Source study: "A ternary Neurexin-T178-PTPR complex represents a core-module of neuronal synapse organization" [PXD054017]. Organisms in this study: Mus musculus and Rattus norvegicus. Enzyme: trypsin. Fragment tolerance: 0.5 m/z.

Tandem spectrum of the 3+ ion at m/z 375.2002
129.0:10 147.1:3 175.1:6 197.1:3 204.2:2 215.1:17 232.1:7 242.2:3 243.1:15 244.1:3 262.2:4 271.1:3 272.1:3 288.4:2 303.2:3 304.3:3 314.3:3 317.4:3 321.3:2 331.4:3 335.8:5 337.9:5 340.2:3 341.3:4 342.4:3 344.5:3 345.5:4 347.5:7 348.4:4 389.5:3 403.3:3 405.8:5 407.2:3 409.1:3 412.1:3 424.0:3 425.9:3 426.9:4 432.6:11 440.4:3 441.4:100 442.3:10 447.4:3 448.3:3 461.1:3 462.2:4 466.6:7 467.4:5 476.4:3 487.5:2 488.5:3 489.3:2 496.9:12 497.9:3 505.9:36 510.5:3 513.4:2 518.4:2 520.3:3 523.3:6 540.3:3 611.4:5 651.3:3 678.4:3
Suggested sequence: LEAAQAQAHGK - 0.99
Molecular formula: C47H78N16O16; Share of listed intensity explained: 52%; Cleavages seen: 7 of 10; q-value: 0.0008; Order taken from the database: A4-Q5, Q7-H9
Peak annotations:
129.0 10 y1-H2O
147.1 3 y1
175.1 6 ?
197.1 3 ?
204.2 2 y2
215.1 17 a2
232.1 7 ?
242.2 3 ?
243.1 15 b2
244.1 3 ?
262.2 4 ?
271.1 3 ?
272.1 3 ?
288.4 2 ?
303.2 3 ?
304.3 3 ?
314.3 3 b3
317.4 3 ?
321.3 2 ?
331.4 3 ?
335.8 5 ?
337.9 5 ?
340.2 3 ?
341.3 4 ?
342.4 3 ?
344.5 3 ?
345.5 4 ?
347.5 7 ?
348.4 4 ?
389.5 3 ?
403.3 3 ?
405.8 5 ?
407.2 3 ?
409.1 3 ?
412.1 3 ?
424.0 3 ?
425.9 3 ?
426.9 4 ?
432.6 11 ?
440.4 3 ?
441.4 100 y9++
442.3 10 ?
447.4 3 ?
448.3 3 ?
461.1 3 ?
462.2 4 ?
466.6 7 ?
467.4 5 ?
476.4 3 ?
487.5 2 ?
488.5 3 ?
489.3 2 ?
496.9 12 y10-H2O++
497.9 3 ?
505.9 36 y10++
510.5 3 ?
513.4 2 b5
518.4 2 ?
520.3 3 ?
523.3 6 ?
540.3 3 y5
611.4 5 y6
651.3 3 ?
678.4 3 ?